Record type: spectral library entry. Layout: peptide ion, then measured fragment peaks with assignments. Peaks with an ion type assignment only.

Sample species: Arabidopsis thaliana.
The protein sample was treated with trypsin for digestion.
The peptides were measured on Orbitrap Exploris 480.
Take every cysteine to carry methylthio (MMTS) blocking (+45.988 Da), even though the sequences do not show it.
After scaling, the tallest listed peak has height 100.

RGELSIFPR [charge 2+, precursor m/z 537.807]
112.087:1.6 imm R-NH3
120.081:6.5 imm F
175.119:3.3 y1
255.145:6.0 y2-NH3
272.172:1.7 y2
628.382:2.3 a6
656.374:4.7 b6
732.445:2.2 y6
775.444:4.2 a7
786.415:1.1 b7-NH3
803.440:6.7 b7
861.474:1.2 y7
900.491:1.5 b8
918.505:6.6 y8
1074.604:100.0 precursor
Certainty: secure

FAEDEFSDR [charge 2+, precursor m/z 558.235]
102.055:18.2 imm E
120.081:100.0 imm F
175.119:27.9 y1
191.117:42.9 a2
219.113:20.7 b2
524.249:16.3 y4
653.290:24.8 y5
768.311:34.2 y6
897.362:59.0 y7
968.396:33.4 y8
Certainty: secure

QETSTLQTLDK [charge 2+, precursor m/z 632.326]
101.070:34.0 a1
147.113:53.2 y1
171.077:28.1 int. TS-H2O
187.144:29.7 int. TL-CO
189.085:13.8 int. TS
215.140:18.6 int. TL
230.114:50.8 a2
240.096:37.5 b2-H2O
241.079:27.8 b2-NH3
258.107:30.1 b2
262.139:72.8 y2
342.131:34.8 b3-NH3
375.224:36.1 y3
476.268:62.1 y4
587.307:39.3 y5-NH3
604.328:46.8 y5
717.414:72.4 y6
770.365:22.2 b7-H2O
818.464:78.2 y7
905.496:77.9 y8
1006.547:100.0 y9
Certainty: secure

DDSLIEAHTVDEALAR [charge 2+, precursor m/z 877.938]
110.070:19.0 imm H
175.119:13.4 y1
203.067:4.4 a2
229.130:3.7 y2-NH3
231.061:8.9 b2
290.099:4.7 a3
300.083:23.9 b3-H2O
318.094:40.1 b3
403.182:8.4 a4
413.167:36.1 b4-H2O
431.180:30.6 b4
497.264:10.7 y9-H2O 2+
544.271:21.4 b5
559.322:32.3 y5
674.346:15.7 y6
773.413:27.4 y7
993.518:9.7 y9-H2O
1011.524:100.0 y9
1082.560:67.0 y10
1193.591:15.0 y11-H2O
1211.598:96.4 y11
1324.682:33.5 y12
1524.773:23.1 y14
Certainty: probable